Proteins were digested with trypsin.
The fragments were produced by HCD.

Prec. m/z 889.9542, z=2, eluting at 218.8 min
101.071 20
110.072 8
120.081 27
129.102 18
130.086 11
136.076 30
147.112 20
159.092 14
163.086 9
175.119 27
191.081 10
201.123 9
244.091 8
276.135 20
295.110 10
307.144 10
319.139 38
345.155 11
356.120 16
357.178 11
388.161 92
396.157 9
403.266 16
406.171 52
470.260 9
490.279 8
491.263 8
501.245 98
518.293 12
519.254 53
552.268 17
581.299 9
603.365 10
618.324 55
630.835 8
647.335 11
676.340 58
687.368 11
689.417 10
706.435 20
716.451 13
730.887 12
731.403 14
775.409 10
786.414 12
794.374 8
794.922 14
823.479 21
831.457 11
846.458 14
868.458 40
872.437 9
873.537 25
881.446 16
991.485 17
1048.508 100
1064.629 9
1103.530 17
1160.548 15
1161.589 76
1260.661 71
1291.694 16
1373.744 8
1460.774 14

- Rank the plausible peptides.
  [Carbamyl]-FQSIVIGC[Carbamidomethyl]ALEDQKK (0.99)

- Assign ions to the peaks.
  1048.51 → y9
501.25 → b4-18
388.16 → b3-18
1161.59 → y10
1260.66 → y11
618.32 → b5
519.25 → b4
406.17 → b3
319.14 → b2
120.08 → immonium F
147.11 → y1
101.07 → immonium Q
129.10 → y1-18
991.49 → y8
881.45 → precursor-17^2+
403.27 → y3
794.92 → y14^2+
731.40 → b6
1460.77 → y13
518.29 → y4
730.89 → y13^2+
786.41 → y14-17^2+
647.34 → y5
831.46 → y7
130.09 → y1-17
191.08 → b1
163.09 → a1
581.30 → y10^2+
201.12 → int. SI
1373.74 → y12
630.84 → y11^2+
491.26 → a4
244.09 → int. DQ

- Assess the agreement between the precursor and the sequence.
  We calculate m/z 889.9589, so the error is -5.3 ppm.

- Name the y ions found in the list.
  y1, y3, y4, y5, y7, y8, y9, y10, y11, y12, y13 and y14.